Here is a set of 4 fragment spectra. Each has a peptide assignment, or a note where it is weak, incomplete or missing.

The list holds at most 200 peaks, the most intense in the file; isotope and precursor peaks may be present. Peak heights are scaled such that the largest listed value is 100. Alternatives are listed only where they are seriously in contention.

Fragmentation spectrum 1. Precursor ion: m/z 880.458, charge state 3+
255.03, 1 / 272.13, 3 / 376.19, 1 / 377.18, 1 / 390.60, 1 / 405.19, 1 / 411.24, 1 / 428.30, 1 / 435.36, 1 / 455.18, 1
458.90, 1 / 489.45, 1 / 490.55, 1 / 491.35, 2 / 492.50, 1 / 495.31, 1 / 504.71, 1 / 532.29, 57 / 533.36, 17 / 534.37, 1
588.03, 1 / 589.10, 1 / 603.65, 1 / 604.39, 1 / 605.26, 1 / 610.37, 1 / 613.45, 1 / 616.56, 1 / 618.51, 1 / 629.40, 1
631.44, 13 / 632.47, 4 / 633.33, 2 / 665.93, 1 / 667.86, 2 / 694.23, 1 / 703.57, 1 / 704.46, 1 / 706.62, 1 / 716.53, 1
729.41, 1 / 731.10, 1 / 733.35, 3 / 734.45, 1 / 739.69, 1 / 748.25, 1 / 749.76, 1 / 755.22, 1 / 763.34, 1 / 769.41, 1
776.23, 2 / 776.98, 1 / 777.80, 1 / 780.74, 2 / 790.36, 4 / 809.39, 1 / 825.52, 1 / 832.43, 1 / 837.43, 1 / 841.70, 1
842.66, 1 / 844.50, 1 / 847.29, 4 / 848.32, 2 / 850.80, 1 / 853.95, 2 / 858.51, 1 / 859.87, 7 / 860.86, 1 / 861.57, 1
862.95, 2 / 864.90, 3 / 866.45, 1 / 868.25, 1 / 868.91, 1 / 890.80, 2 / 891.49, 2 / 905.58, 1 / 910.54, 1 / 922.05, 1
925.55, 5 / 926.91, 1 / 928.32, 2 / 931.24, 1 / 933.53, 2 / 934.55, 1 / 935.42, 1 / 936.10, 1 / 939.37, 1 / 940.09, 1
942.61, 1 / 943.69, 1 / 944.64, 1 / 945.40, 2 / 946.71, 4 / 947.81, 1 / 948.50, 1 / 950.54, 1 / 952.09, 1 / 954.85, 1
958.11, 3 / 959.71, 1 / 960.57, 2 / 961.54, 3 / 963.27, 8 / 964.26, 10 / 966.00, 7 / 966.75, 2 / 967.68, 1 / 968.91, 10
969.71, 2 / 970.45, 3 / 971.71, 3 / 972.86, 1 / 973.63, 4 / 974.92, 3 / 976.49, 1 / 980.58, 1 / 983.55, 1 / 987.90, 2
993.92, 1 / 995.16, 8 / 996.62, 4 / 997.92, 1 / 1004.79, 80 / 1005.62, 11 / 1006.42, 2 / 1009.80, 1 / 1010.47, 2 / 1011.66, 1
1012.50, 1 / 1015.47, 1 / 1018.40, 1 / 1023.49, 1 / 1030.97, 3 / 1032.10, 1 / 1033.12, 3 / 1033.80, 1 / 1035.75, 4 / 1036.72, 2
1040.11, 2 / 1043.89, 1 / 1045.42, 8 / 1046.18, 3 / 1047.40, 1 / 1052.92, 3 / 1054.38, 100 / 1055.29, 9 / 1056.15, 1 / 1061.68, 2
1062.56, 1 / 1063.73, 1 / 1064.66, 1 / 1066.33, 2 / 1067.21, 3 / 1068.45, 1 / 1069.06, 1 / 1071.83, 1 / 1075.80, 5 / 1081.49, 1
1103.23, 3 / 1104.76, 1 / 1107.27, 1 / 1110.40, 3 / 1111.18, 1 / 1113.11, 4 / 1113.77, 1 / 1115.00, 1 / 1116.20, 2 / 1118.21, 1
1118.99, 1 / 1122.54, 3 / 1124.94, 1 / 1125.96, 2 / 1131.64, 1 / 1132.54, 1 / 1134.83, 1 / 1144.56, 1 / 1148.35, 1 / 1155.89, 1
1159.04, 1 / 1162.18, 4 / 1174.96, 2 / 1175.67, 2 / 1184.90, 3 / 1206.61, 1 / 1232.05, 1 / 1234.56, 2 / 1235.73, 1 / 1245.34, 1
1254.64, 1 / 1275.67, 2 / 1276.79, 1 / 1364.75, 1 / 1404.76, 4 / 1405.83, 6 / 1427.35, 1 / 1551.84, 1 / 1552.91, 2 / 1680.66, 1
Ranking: {"(tmt)-FDGALNVDLTEFQTN(deam)LVPYPR": 0.90}
Annotation: y(2) 272.13, y(4) 532.29, y(4) isotope 533.36, y(5) 631.44, y(5) isotope 632.47, b(7) 946.71, b(7) isotope 947.81, b(16)(2+) 1004.79, b(17)(2+) 1054.38, b(8) 1061.68, b(8) isotope 1062.56, b(18)(2+) 1103.23, b(19)(2+) 1184.90, b(10) 1275.67, b(10) isotope 1276.79, b(11) 1404.76

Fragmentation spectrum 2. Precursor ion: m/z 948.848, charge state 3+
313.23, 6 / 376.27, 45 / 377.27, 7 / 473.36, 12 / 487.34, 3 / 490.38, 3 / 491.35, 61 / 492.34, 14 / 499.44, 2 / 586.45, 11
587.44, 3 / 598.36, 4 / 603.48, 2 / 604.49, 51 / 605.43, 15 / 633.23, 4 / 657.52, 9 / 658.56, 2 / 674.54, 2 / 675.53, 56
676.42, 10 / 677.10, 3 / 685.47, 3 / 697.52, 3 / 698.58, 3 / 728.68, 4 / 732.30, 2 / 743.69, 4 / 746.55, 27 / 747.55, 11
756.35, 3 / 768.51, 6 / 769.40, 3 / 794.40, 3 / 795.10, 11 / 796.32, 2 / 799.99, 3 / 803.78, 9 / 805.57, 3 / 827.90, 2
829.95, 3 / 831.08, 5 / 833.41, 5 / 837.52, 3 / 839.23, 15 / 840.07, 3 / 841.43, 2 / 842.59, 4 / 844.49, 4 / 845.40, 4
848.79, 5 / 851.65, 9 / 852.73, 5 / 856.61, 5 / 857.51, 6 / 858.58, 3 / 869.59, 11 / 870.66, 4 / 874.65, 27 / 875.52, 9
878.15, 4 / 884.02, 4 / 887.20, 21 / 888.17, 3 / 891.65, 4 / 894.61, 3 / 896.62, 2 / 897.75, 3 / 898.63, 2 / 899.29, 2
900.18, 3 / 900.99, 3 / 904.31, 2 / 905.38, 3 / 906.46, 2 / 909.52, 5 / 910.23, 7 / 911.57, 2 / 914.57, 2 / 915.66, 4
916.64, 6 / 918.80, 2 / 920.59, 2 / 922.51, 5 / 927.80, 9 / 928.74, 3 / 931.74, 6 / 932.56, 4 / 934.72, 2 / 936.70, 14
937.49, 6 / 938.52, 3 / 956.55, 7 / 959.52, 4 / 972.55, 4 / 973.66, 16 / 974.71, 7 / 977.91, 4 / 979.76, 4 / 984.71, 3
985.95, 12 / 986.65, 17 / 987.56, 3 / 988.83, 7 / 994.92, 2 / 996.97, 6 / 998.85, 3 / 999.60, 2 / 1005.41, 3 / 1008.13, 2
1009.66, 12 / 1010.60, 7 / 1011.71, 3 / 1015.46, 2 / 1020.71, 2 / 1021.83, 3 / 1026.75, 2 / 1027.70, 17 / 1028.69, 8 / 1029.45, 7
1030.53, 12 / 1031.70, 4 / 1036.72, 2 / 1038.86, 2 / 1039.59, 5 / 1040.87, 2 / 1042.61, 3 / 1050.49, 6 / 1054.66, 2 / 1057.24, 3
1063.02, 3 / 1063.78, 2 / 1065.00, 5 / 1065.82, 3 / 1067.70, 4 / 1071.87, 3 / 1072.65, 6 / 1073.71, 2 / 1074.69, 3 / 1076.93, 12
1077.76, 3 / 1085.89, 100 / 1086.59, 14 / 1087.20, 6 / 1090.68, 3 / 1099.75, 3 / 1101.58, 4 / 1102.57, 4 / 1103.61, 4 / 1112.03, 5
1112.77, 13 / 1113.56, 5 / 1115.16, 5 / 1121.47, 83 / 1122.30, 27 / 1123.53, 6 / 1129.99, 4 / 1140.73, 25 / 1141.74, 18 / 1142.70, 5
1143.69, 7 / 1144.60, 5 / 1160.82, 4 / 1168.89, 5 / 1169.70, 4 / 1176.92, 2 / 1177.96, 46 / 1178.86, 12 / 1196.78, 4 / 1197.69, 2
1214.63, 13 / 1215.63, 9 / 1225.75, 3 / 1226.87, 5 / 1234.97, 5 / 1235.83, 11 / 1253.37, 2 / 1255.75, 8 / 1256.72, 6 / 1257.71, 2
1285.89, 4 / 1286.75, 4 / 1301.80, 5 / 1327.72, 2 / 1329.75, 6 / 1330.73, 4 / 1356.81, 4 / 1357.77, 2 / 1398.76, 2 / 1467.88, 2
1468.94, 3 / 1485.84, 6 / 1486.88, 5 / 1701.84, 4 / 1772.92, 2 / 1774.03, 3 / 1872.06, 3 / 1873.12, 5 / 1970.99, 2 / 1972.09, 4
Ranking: {"ILLLDEATSALDTESEAVVQAALDK(tmt)": 0.99}
Annotation: y(1) 376.27, y(1) isotope 377.27, y(2)-H2O 473.36, y(2) 491.35, y(2) isotope 492.34, y(3)-H2O 586.45, y(3) 604.49, y(3) isotope 605.43, y(4)-H2O 657.52, y(4) 675.53, y(4) isotope 676.42, b(6) 697.52, y(5) 746.55, y(5) isotope 747.55, b(7) 768.51, b(7) isotope 769.40, b(16)(2+) or b(8)-H2O 851.65, y(6)-H2O 856.61, b(8) 869.59, b(8) isotope 870.66, y(6) 874.65, y(6) isotope 875.52, b(17)(2+) 887.20, b(18)-H2O(2+) 927.80, b(18)(2+) 936.70, y(7) 973.66, y(7) isotope 974.71, b(19)(2+) 985.95, b(10)-H2O 1009.66, b(10)-H2O isotope 1010.60, b(10) 1027.70, b(10) isotope 1028.69, y(8) 1072.65, y(8) isotope 1073.71, y(19)(2+) 1074.69, b(21)-H2O(2+) 1076.93, b(21)(2+) 1085.89, b(22)(2+) 1121.47, b(11) 1140.73, b(11) isotope 1141.74, y(9) 1143.69, y(9) isotope 1144.60, b(23)(2+) 1177.96, b(12) 1255.75, b(12) isotope 1256.72, b(13) 1356.81, b(13) isotope 1357.77, b(14) 1485.84, b(14) isotope 1486.88, b(16) 1701.84, b(17) 1772.92, b(17) isotope 1774.03, b(18) 1872.06

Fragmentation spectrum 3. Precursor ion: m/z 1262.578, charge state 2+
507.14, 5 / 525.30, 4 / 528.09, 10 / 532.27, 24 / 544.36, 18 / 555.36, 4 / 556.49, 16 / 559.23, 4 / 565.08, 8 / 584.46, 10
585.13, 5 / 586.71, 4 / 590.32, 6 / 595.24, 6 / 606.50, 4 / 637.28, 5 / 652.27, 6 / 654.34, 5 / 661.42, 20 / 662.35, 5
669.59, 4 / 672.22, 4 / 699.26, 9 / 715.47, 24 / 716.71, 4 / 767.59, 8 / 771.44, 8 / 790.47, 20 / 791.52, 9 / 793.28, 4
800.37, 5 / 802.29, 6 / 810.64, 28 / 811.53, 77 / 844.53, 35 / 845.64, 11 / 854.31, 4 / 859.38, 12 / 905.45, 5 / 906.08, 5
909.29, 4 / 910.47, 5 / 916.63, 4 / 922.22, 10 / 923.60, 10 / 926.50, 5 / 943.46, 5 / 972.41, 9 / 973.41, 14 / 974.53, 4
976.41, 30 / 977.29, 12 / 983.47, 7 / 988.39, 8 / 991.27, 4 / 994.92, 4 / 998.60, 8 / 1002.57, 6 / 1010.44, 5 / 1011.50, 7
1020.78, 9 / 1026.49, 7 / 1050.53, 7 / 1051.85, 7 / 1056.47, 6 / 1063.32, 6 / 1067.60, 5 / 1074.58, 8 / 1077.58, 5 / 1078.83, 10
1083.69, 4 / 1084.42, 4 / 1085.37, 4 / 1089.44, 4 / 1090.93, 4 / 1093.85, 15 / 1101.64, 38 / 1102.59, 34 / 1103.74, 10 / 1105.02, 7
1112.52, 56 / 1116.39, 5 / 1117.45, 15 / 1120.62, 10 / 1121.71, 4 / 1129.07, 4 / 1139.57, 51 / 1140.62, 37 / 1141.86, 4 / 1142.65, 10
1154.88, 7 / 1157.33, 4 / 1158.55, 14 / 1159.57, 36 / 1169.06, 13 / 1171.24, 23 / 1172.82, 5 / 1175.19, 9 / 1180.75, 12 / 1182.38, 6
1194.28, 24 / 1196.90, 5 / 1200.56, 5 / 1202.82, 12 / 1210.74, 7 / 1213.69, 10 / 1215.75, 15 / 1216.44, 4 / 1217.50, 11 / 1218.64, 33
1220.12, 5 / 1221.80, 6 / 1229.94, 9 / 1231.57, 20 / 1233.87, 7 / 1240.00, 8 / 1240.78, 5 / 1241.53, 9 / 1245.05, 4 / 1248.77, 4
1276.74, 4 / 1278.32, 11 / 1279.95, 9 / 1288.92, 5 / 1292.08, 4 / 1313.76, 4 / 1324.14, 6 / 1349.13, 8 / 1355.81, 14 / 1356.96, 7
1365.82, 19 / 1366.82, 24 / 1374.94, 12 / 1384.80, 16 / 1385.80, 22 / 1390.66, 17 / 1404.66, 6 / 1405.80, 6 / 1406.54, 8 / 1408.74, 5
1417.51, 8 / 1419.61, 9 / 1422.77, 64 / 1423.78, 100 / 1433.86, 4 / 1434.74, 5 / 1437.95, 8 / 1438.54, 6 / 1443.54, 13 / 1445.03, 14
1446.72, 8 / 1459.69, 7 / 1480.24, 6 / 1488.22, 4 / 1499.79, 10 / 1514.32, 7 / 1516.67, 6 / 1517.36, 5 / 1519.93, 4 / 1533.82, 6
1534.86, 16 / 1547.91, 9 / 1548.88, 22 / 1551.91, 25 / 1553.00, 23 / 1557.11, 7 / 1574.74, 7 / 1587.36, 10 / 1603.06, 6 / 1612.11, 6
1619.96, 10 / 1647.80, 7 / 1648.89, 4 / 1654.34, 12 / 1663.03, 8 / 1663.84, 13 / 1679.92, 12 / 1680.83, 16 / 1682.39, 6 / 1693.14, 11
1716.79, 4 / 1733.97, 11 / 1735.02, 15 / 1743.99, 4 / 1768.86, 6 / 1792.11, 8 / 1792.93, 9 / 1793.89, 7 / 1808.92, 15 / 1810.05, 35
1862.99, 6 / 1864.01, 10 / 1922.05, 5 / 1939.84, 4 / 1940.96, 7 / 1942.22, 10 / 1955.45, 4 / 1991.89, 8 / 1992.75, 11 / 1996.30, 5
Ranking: {"(tmt)-APWMEQEGPEYWEEQTQR isolated at M+1": 0.80, "(tmt)-APWMEQ(deam)EGPEYWEEQTQR": 0.15}
Either deamidation, or the instrument picked a heavier isotope.
Annotation (best match): y(4) 532.27, a(3) 556.49, b(3) 584.46, y(5) 661.42, y(5) isotope 662.35, b(4) 715.47, y(6) 790.47, y(6) isotope 791.52, b(5) 844.53, b(5) isotope 845.64, y(7) 976.41, y(7) isotope 977.29, b(7)-H2O 1083.69, b(7) 1101.64, y(8) 1139.57, y(8) isotope 1140.62, b(8) 1158.55, y(10) 1365.82, b(10)-H2O 1366.82, b(10) 1384.80, y(11)-H2O 1404.66, y(11)-H2O isotope 1405.80, y(11) 1422.77, y(12)-H2O 1533.82, b(11) 1547.91, y(13) 1679.92, b(12)-NH3 1716.79, b(12) 1733.97, y(14) 1808.92, b(13) 1862.99, y(15) 1939.84, b(14) 1991.89, b(14) isotope 1992.75

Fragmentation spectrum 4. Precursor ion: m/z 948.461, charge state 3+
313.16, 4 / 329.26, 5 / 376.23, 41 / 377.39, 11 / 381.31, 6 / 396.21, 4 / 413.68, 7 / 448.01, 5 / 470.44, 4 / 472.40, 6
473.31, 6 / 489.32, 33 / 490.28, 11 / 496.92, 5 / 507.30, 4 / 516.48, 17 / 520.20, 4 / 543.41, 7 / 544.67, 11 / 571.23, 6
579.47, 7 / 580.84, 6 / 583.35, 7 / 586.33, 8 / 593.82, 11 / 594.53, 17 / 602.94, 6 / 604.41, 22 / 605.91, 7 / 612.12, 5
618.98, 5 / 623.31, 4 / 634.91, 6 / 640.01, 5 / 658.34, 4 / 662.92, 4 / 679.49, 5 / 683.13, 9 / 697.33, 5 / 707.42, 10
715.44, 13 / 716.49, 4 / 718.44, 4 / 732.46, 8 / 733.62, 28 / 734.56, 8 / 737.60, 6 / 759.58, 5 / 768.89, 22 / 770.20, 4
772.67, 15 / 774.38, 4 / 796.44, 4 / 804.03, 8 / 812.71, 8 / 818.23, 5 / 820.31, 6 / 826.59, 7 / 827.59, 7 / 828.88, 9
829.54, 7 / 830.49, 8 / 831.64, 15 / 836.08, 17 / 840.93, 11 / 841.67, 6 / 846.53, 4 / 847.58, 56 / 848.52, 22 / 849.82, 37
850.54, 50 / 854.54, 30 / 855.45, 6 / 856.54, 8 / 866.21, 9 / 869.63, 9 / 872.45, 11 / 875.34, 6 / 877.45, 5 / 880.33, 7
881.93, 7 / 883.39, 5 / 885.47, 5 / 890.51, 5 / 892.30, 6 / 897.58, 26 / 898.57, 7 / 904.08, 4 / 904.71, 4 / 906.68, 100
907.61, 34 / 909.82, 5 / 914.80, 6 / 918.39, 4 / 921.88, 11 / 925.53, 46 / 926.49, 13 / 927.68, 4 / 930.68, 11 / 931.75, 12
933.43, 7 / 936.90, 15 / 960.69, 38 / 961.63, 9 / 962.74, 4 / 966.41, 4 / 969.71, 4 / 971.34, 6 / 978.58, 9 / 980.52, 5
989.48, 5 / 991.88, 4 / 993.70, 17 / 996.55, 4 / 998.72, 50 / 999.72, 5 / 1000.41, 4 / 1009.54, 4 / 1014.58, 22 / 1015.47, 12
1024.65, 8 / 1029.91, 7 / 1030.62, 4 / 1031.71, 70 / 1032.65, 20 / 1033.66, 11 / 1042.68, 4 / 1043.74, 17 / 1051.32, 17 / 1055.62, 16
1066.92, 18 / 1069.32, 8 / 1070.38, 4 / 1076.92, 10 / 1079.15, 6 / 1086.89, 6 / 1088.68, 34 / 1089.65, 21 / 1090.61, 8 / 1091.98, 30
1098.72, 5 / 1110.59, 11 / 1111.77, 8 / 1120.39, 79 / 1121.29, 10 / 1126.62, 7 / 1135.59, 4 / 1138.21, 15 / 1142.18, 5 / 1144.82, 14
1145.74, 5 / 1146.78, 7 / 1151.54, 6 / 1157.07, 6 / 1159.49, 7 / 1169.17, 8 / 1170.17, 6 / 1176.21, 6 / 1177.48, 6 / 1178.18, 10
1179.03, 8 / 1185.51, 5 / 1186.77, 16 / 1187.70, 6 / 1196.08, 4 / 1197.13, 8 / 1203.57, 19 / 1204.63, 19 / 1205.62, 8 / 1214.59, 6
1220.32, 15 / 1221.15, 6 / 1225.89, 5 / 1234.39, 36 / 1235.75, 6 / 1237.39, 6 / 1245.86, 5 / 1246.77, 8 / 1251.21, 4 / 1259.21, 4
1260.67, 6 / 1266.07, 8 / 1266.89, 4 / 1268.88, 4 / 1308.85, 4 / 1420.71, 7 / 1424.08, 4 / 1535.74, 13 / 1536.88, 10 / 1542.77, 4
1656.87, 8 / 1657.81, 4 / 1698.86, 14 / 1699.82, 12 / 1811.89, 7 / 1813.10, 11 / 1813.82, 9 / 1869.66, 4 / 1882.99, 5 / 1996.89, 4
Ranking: {"(tmt)-GYEQFAYDGC(cam)DYIALNEDLK(tmt) isolated at M+1": 0.99}
Annotation: y(1) 376.23, y(1) isotope 377.39, y(2) 489.32, y(2) isotope 490.28, y(7)(2+) 516.48, b(3) 579.47, y(3) 604.41, b(4) 707.42, y(4) 733.62, y(4) isotope 734.56, y(5)-H2O 829.54, b(12)-H2O(2+) 840.93, y(5) 847.58, y(5) isotope 848.52, b(12)(2+) 849.82, b(5) 854.54, b(5) isotope 855.45, a(6) or b(13)-H2O(2+) 897.58, b(13)(2+) 906.68, b(6) 925.53, b(6) isotope 926.49, y(6) 960.69, y(6) isotope 961.63, b(15)(2+) 998.72, y(7) 1031.71, y(7) isotope 1032.65, b(16)(2+) 1055.62, b(7) 1088.68, b(7) isotope 1089.65, b(17)(2+) 1120.39, y(8) 1144.82, y(8) isotope 1145.74, y(18)(2+) 1197.13, b(8) 1203.57, b(19)(2+) 1234.39, b(9) 1260.67, b(10) 1420.71, b(11) 1535.74, b(11) isotope 1536.88, b(12) 1698.86, b(12) isotope 1699.82, b(13) 1811.89, b(14) 1882.99

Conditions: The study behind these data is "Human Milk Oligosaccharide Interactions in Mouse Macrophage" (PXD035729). organism=Mus musculus. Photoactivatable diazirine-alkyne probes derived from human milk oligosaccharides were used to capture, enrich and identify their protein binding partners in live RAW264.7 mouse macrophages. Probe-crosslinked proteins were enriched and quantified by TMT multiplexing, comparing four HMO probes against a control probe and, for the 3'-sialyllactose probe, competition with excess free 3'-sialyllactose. Conditions of this sample: strain: RAW 264.7; material: macrophage cells; extract: streptavidin enrichment of probe-crosslinked proteins. Cleaved with trypsin. Acquired with CID fragmentation. Fragments were measured at unit resolution, so match them within 0.5 m/z.